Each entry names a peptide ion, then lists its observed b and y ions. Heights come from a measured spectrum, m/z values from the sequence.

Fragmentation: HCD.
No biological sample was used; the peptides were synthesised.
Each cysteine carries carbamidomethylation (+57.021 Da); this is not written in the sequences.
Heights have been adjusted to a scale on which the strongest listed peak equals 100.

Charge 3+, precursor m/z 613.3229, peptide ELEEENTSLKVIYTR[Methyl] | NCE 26
189.135 1 y1
243.134 11 b2
283.668 2 y4++
290.182 2 y2
372.177 2 b3
397.250 6 y6++
453.246 20 y3
497.308 7 y8++
547.832 13 y9++
566.330 15 y4
604.854 36 y10++
665.398 11 y5
669.375 58 y11++
733.896 86 y12++
793.493 3 y6
798.417 100 y13++
854.959 4 y14++
906.577 2 y7
993.609 2 y8

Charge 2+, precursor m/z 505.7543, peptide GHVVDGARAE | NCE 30
195.088 100 b2
294.156 52 b3
393.224 10 b4
396.709 3 b8++
477.244 6 y9++
503.257 27 y5
508.251 6 b5
618.284 27 y6
717.353 73 y7
816.421 60 y8

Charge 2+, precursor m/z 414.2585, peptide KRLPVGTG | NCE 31
177.087 81 y2
234.108 12 y3
248.174 15 b4++
285.203 23 b2
297.708 9 b5++
326.219 9 b6++
376.742 14 b7++
398.287 19 b3
430.230 6 y5
495.340 12 b4
594.409 100 b5
651.430 99 b6
699.415 12 y7

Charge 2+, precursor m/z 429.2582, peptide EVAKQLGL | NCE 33
132.102 95 y1
189.123 100 y2
229.118 13 b2
300.155 2 b3
302.207 5 y3
315.203 2 y6++
430.266 14 y4
556.309 7 b5
558.361 35 y5
629.398 64 y6
669.393 3 b6
726.414 4 b7
728.466 2 y7

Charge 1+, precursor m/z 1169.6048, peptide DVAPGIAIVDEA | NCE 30
215.103 16 b2
219.098 5 y2
286.140 24 b3
334.124 11 y3
383.193 19 b4
433.193 11 y4
440.214 30 b5
546.277 8 y5
553.298 57 b6
617.314 8 y6
624.335 84 b7
737.419 59 b8
836.488 11 b9
884.472 100 y9
955.509 8 y10

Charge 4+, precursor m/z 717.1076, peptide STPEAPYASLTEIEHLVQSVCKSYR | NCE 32
175.119 9 y1
189.087 38 b2
277.158 1 y4++
286.140 1 b3
338.182 2 y2
357.174 6 y5++
406.708 4 y6++
425.214 13 y3
459.575 6 y11+++
486.219 4 b5
502.589 1 y12+++
514.253 7 y8++
540.284 5 y13+++
553.309 9 y4
563.787 9 y9++
583.298 2 y14+++
616.981 13 y15+++
620.329 12 y10++
654.675 5 y16+++
683.686 6 y17+++
688.859 33 y11++
707.365 12 y18+++
713.340 29 y5
753.380 28 y12++
761.719 9 y19+++
794.070 100 y20+++
809.922 27 y13++
812.408 15 y6
817.749 41 y21+++
874.443 29 y14++
893.115 18 y23+++
899.440 16 y7
924.967 76 y15++
981.509 22 y16++
1025.025 50 y17++
1027.499 26 y8
1060.544 65 y18++
1126.567 23 y9
1142.076 32 y19++
1190.602 49 y20++
1226.120 15 y21++
1239.651 9 y10
1290.642 6 y22++
1376.710 5 y11
1505.753 2 y12

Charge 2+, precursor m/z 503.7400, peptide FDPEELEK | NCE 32
147.113 8 y1
263.103 25 b2
276.155 5 y2
372.692 100 y6++
389.239 9 y3
430.206 1 y7++
518.282 15 y4
647.325 17 y5
744.377 78 y6
859.404 7 y7

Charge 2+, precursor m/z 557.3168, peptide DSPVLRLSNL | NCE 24
132.102 2 y1
203.066 5 b2
246.145 5 y2
333.177 2 y3
391.232 3 b7++
399.187 3 b4
446.261 2 y4
456.287 100 y8++
491.769 3 b9++
499.803 2 y9++
512.271 1 b5
602.362 6 y5
668.373 2 b6
715.446 10 y6
781.457 3 b7
814.515 4 y7
868.489 5 b8
911.567 10 y8
982.532 2 b9

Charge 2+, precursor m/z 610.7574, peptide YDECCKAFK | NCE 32
147.113 77 y1
279.098 100 b2
294.181 51 y2
327.176 1 y5++
365.218 40 y3
407.191 18 y6++
408.140 21 b3
464.170 2 b7++
471.712 47 y7++
493.313 20 y4
529.226 85 y8++
568.171 8 b4
653.344 38 y5
728.201 5 b5
813.375 57 y6
856.296 6 b6
927.333 22 b7
942.417 57 y7
1057.444 58 y8
1074.402 11 b8

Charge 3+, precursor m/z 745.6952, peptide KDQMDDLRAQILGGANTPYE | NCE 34
148.060 22 y1
244.129 9 b2
311.124 47 y2
372.188 3 b3
408.177 100 y3
503.228 3 b4
509.224 7 y4
537.256 1 b9++
601.285 21 b10++
618.255 7 b5
657.827 23 b11++
714.369 22 b12++
733.282 13 b6
742.880 11 b13++
771.391 18 b14++
806.909 31 b15++
846.366 2 b7
863.931 40 b16++
914.455 16 b17++
1002.467 2 b8
1073.504 2 b9
1201.563 4 b10
1314.647 3 b11
1427.731 2 b12
1484.753 1 b13

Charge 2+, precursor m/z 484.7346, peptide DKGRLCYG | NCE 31
239.103 15 y2
244.129 4 b2
365.687 12 b6++
399.133 3 y3
427.221 20 y7++
447.219 5 b7++
457.252 7 b4
570.336 6 b5
668.318 3 y5
725.340 100 y6
730.366 11 b6

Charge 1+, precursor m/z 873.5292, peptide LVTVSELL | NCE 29
132.102 32 y1
213.160 24 b2
245.186 27 y2
314.207 43 b3
500.308 60 b5
629.350 76 b6
661.377 23 y6
742.435 100 b7
760.445 51 y7

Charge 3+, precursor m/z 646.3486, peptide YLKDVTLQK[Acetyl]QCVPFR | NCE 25
175.119 6 y1
210.124 8 y3++
277.155 8 b2
322.187 5 y2
339.673 1 y5++
403.703 8 y6++
417.242 2 b7++
419.240 100 y3
481.271 6 b8++
488.755 21 y7++
518.309 21 y4
520.277 1 b4
552.785 20 y8++
566.324 25 b9++
609.327 8 y9++
619.345 13 b5
630.353 12 b10++
659.850 2 y10++
678.339 64 y5
710.369 11 b11++
720.393 17 b6
759.903 5 b12++
806.398 64 y6
830.946 19 y13++
833.477 28 b7
887.488 2 y14++
961.535 18 b8
976.503 40 y7
1104.562 8 y8
1131.641 8 b9
1259.699 4 b10